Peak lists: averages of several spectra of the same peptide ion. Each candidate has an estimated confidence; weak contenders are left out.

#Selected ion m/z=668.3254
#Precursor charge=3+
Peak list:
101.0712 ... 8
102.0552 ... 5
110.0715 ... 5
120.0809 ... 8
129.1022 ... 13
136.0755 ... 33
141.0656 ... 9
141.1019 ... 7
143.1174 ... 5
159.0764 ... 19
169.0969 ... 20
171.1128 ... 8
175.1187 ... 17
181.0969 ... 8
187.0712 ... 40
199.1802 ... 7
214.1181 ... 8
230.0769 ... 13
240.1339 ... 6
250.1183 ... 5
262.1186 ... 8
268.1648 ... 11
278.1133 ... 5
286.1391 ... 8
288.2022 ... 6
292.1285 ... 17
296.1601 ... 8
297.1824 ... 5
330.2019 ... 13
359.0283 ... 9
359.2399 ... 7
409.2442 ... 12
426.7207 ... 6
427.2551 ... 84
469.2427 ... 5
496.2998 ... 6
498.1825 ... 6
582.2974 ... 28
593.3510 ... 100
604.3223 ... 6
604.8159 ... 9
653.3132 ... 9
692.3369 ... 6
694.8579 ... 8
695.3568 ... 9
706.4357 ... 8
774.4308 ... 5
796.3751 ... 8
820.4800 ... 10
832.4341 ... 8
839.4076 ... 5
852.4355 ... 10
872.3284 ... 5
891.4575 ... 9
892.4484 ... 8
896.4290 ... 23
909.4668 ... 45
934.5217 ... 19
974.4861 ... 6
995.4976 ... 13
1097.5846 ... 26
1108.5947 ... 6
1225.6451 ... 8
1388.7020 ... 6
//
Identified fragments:
ion	m/z
y1	175.1187
y2	288.2022
y3	359.2399
y4	496.2998
y5	593.3510
y5^2+	297.1824
y6	706.4357
y7	820.4800
y8	934.5217
y9	1097.5846
y10	1225.6451
y11	1388.7020
y11^2+	694.8579
b2	187.0712
b3	286.1391
y10-NH3^2+	604.8159
b5-H2O	498.1825
a2	159.0764
internal YN-CO	250.1183
internal YN	278.1133
internal YQ	292.1285
imm(Q)	101.0712
imm(E)	102.0552
imm(H)	110.0715
imm(Y)	136.0755
y11^2+ 13C	695.3568
Rank 1: GEVN(deam)DVYQYNNIPHALR
Assignment confidence: probable
Close rivals: GEVNDVYQ(deam)YNNIPHALR, unlikely
Theoretical neutral mass: 2001.9545 Da | Backbone bonds with an ion: 13 of 16

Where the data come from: Source species: Escherichia coli. Fragmented using HCD.